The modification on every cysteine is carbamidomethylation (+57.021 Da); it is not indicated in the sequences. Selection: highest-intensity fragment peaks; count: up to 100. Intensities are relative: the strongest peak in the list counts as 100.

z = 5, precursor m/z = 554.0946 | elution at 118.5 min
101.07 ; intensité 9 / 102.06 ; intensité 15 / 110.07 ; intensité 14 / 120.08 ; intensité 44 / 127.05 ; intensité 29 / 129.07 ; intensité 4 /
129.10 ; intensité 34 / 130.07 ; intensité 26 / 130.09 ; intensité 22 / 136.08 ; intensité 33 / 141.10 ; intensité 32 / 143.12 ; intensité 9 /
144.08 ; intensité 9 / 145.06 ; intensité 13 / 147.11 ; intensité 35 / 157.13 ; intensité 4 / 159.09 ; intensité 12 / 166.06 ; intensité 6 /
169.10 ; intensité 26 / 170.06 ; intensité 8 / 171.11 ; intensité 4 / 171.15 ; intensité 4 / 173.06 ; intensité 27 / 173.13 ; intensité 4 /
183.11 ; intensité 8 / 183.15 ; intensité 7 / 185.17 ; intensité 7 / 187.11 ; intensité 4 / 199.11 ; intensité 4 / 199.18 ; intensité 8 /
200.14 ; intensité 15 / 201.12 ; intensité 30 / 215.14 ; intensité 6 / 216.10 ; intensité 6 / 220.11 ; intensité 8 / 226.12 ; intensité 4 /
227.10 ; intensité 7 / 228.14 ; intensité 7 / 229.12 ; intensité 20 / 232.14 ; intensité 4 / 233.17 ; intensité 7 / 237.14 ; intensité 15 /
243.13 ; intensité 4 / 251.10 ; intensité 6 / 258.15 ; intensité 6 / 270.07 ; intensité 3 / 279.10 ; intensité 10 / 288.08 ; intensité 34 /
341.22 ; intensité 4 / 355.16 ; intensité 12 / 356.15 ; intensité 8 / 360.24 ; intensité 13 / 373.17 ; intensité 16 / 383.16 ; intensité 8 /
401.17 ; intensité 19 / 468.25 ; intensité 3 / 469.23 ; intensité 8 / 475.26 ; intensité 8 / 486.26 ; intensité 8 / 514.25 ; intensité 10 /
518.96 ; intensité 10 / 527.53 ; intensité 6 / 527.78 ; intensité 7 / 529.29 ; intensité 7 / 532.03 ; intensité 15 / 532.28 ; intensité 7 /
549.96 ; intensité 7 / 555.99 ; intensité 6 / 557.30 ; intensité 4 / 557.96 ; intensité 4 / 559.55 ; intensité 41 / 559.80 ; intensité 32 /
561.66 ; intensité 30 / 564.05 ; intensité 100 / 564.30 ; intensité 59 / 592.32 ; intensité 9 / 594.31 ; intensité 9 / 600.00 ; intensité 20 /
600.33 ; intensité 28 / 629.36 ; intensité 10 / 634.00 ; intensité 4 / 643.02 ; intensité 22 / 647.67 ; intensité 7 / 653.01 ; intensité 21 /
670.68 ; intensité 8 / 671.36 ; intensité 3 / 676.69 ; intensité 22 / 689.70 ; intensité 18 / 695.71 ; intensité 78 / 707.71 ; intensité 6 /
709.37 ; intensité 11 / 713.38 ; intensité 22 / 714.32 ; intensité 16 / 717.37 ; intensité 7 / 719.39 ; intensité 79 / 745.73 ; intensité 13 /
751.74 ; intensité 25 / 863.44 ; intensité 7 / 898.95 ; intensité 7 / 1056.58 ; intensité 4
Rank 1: GDDLLPAGTEDYIHIRIQQRN[Deamidated]GRK 98%
Mods: deamidation on N21; Elemental formula: C118H192N38O39; Mass error: +5.7 ppm
Peak identities: y_1 = 147.11; y_3 = 360.24; y_4 = 475.26; y_4+++ = 159.09; y_13+++ = 561.66; y_14+++ = 600.00; y_15+++ = 643.02; y_17+++ = 695.71; y_18+++ = 719.39; y_19+++ = 751.74; b_2 = 173.06; b_3 = 288.08; b_4 = 401.17; b_5 = 514.25; y_1-H2O = 129.10; y_1-NH3 = 130.09; b_3-H2O = 270.07; b_4-H2O = 383.16; a_2 = 145.06; a_4 = 373.17; a_5 = 486.26; internal PAG = 226.12; Imm-Q = 101.07; Imm-E = 102.06; Imm-H = 110.07; Imm-Y = 136.08; y_14+++ isotope = 600.33

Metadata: Sample origin: Homo sapiens. Experimental condition: method: Q Exactive, LC-MS/MS. Digestion of the proteins employed trypsin. Peptide fragmentation: HCD.